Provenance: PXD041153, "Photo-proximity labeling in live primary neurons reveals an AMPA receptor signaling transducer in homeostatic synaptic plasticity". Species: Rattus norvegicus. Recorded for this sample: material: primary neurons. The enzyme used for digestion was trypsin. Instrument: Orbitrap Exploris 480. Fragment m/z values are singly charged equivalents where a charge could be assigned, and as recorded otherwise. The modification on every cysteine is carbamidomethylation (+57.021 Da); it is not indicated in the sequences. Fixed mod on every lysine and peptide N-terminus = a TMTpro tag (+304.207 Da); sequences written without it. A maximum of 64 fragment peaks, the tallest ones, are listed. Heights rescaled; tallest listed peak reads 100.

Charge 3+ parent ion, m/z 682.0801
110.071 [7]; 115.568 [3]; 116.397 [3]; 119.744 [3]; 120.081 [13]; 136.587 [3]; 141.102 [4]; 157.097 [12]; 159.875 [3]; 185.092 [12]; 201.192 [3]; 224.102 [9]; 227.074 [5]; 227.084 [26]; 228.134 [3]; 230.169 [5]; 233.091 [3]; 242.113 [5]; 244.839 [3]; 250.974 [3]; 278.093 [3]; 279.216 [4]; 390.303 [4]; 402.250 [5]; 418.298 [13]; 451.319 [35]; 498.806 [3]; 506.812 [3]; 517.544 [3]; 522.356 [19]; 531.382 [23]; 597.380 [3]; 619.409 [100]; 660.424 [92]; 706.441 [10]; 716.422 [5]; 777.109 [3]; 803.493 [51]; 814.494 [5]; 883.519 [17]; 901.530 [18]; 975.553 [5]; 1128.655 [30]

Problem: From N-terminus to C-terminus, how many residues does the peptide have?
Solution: Number of residues: 15.

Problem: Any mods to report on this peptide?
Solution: No, none to report.

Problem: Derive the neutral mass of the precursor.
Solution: Neutral mass = 3 × (m/z − 1.00728) = 2043.218 Da.

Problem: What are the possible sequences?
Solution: LLEPGSLGGIPSPAK
Confidence: 0.99
Next best: none close

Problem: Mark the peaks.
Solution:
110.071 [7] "none"; 115.568 [3] "none"; 116.397 [3] "none"; 119.744 [3] "none"; 120.081 [13] "none"; 136.587 [3] "none"; 141.102 [4] "none"; 157.097 [12] "int. PS-CO"; 159.875 [3] "none"; 185.092 [12] "int. PS"; 201.192 [3] "none"; 224.102 [9] "int. PGS-H2O"; 227.074 [5] "none"; 227.084 [26] "none"; 228.134 [3] "int. LGG"; 230.169 [5] "none"; 233.091 [3] "none"; 242.113 [5] "int. PGS"; 244.839 [3] "none"; 250.974 [3] "none"; 278.093 [3] "none"; 279.216 [4] "none"; 390.303 [4] "a1"; 402.250 [5] "y5++"; 418.298 [13] "b1"; 451.319 [35] "y1"; 498.806 [3] "none"; 506.812 [3] "y8-H2O++"; 517.544 [3] "none"; 522.356 [19] "y2"; 531.382 [23] "b2"; 597.380 [3] "none"; 619.409 [100] "y3"; 660.424 [92] "b3"; 706.441 [10] "y4"; 716.422 [5] "none"; 777.109 [3] "none"; 803.493 [51] "y5"; 814.494 [5] "b5"; 883.519 [17] "b6-H2O"; 901.530 [18] "b6"; 975.553 [5] "none"; 1128.655 [30] "b9"

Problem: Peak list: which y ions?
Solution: y1, y2, y3, y4 and y5.

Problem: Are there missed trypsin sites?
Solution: Count: 0.

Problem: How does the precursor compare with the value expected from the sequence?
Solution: -2.0 ppm, based on a calculated m/z of 682.0815.

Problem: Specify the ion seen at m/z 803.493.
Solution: The ion y5 gives the peak at m/z 803.493; it corresponds to the last 5 residues (PSPAK), charge 1+.